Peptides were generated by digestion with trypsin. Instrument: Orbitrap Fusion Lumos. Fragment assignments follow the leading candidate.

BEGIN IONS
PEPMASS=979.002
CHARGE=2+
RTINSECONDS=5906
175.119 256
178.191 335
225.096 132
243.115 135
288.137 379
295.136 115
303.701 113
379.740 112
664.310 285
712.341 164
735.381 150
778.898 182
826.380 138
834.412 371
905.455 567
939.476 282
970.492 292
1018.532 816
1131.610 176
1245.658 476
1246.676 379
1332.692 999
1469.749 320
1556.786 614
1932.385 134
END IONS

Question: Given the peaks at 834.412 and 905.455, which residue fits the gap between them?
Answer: The gap amounts to 71.043; the matching residue is alanine (A) at residue mass 71.037.

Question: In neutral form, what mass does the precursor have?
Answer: From (m/z − 1.00728) × 2 we get 1955.989 Da.

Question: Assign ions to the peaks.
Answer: y1 +R 175.119 | y6 664.310 | y8 +GI 834.412 | y9 +A 905.455 | y10 +I 1018.532 | y11 +I 1131.610 | y12 +N 1245.658 | y13 +S 1332.692 | y14 +H 1469.749 | y14++ 735.381 | y15 +S 1556.786 | y15++ 778.898 | b3 +GVM 288.137 | b7 712.341 | b8 +N 826.380 | b9 +I 939.476 | precursor-NH3++ 970.492 | int(SH) 225.096

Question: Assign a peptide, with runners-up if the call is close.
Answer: GVMISHSNIIAGITGMAER 99%

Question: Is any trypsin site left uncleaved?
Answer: It has none.